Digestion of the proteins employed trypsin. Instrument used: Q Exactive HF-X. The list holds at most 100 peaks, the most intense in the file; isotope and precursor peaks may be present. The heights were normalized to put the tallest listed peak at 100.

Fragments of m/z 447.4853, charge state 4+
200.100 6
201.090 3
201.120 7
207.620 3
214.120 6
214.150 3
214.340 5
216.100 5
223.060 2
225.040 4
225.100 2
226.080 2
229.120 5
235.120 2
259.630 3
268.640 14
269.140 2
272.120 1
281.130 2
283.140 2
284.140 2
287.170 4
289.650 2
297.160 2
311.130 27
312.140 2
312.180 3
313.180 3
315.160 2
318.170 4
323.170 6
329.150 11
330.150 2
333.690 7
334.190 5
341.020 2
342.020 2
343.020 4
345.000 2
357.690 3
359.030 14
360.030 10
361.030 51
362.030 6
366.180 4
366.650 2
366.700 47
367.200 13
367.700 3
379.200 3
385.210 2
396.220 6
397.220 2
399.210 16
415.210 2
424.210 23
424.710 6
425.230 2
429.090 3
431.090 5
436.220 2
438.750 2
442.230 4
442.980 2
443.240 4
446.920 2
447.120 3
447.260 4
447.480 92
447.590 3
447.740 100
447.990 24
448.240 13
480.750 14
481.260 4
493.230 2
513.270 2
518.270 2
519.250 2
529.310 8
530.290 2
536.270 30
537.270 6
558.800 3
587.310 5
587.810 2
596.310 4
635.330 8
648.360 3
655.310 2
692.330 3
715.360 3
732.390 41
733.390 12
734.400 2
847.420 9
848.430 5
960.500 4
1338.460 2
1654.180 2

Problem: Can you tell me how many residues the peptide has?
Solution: 17 residues.

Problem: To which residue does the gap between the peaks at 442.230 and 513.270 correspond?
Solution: Between the peaks lies a gap of 71.040, matching alanine (A), for which the residue mass is 71.037.

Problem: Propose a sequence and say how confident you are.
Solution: EAQIATGGVIDPVHSHR
Assignment confidence: confident

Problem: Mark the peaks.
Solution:
312.180 y2
399.210 y3
536.270 y4
268.640 y4^2
635.330 y5
318.170 y5^2
732.390 y6
366.700 y6^2
847.420 y7
424.210 y7^2
283.140 y7^3
960.500 y8
480.750 y8^2
530.290 y9^2
558.800 y10^2
587.310 y11^2
201.090 b2
329.150 b3
442.230 b4
513.270 b5
519.250 y4-17
259.630 y4-18^2
715.360 y6-17
357.690 y6-18^2
415.210 y7-18^2
311.130 b3-18
596.310 b6-18
442.980 prec-18^4
214.120 int GGV
216.100 int TGG
225.100 int HS
229.120 int ID
334.190 int PVH
385.210 int GVID
269.140 y4^2 M+1
330.150 b3 M+1
367.200 y6^2 M+1
367.700 y6^2 M+2
424.710 y7^2 M+1
537.270 y4 M+1
587.810 y11^2 M+1
733.390 y6 M+1
734.400 y6 M+2
848.430 y7 M+1

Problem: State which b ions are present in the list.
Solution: b2, b3, b4 and b5.

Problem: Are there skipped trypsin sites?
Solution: None present.

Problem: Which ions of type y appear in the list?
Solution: y2, y3, y4, y5, y6, y7, y8, y9, y10 and y11.

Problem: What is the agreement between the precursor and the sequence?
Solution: Calculation gives m/z 447.4853, hence an error of -0.1 ppm.